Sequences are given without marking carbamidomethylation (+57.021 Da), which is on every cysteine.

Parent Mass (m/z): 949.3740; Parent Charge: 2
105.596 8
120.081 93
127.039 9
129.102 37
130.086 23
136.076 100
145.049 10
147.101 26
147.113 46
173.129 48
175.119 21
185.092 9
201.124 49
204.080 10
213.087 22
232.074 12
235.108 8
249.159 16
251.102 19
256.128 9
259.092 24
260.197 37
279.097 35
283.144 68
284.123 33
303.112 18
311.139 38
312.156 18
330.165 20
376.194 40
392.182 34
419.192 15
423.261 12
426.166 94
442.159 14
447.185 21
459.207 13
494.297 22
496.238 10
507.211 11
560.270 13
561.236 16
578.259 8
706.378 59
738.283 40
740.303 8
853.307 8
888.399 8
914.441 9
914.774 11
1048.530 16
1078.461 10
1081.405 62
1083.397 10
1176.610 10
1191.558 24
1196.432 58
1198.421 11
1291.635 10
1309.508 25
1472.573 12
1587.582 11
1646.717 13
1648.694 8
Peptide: FYDYLDMPDCSDSNR
Chance of being right: 99%
Could also be: none
PTMs: only the fixed ones
Formula: C80H112N20O30S2
Calculated mass: 1896.7295 Da
Share of listed intensity explained: 51%
Source protein: Uncharacterized protein (CHLRE_07g321400v5, A0A2K3DJ22)
Location: 1621-1635
Species: Chlamydomonas reinhardtii
Stretches of unproven order: F1-Y2, M7-P8, S11-D12, S13-N14
Fragment ions: {"imm(Y)": 136.076, "b3": 426.166, "imm(F)": 120.081, "a2": 283.144, "y9": 1081.405, "y10": 1196.432, "y6": 738.283, "y3": 376.194, "b2": 311.139, "YD internal": 279.097, "DYL internal": 392.182, "y11": 1309.508, "PD internal": 213.087, "y1": 175.119, "YD-28 internal": 251.102, "YDY internal": 442.159, "y12": 1472.573, "y13": 1587.582, "DYLD internal": 507.211, "PD-28 internal": 185.092, "y5": 578.259, "y7": 853.307}
Further peaks fit a co-eluting peptide: SLEEFDKDNIPDAYIK, charge 2, m/z 948.97; its peaks: y1 147.113, b2 201.124, y2 260.197, b3 330.165, y3 423.261, b4 459.207, y4 494.297, y6 706.378, y9 1048.530, b9 1078.461, b10 1191.558

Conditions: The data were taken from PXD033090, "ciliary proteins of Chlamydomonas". The sample comes from Chlamydomonas reinhardtii. Proteins were digested with trypsin. MS/MS on Q Exactive HF, fragmentation by HCD.